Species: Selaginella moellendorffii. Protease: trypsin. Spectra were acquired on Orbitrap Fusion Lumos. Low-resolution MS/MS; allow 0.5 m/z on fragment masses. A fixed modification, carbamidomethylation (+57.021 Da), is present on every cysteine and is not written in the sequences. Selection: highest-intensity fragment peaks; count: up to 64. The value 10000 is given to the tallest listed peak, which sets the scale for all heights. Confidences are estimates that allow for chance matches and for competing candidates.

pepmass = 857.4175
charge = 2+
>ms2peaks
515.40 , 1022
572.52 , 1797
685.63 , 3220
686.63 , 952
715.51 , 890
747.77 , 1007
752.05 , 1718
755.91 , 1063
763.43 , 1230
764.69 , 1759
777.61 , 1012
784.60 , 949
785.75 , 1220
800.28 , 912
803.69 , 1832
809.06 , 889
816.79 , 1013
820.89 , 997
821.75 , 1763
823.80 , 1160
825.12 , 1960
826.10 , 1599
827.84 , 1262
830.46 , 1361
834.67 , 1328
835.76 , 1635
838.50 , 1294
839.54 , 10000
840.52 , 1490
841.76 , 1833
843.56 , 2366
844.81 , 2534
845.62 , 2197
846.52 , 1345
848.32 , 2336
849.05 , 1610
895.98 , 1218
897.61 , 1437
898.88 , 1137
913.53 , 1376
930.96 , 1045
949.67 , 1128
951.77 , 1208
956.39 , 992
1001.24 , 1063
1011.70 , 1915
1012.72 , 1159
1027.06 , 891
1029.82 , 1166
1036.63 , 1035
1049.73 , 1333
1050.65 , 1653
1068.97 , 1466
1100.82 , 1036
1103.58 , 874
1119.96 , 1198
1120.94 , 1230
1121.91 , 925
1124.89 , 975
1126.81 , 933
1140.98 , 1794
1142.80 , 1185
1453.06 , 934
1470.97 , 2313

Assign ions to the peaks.
515.40 y5 | 572.52 y6 | 685.63 y7 | 784.60 y8 | 897.61 y9 | 1140.98 y12 | 764.69 y16++ | 1029.82 b11 | 1142.80 b12 | 1470.97 b16 | 913.53 b10-NH3 | 1011.70 b11-H2O | 686.63 y7 isotope | 1012.72 b11-H2O isotope

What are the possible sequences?
DATDGNGGELVLGGVDPK (0.99)

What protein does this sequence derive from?
Peptidase A1 domain-containing protein (SELMODRAFT_230037, D8QS25), residues 150 to 167 (other genes whose proteins hold it: 1).

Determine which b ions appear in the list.
b11, b12 and b16.

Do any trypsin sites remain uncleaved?
No, none.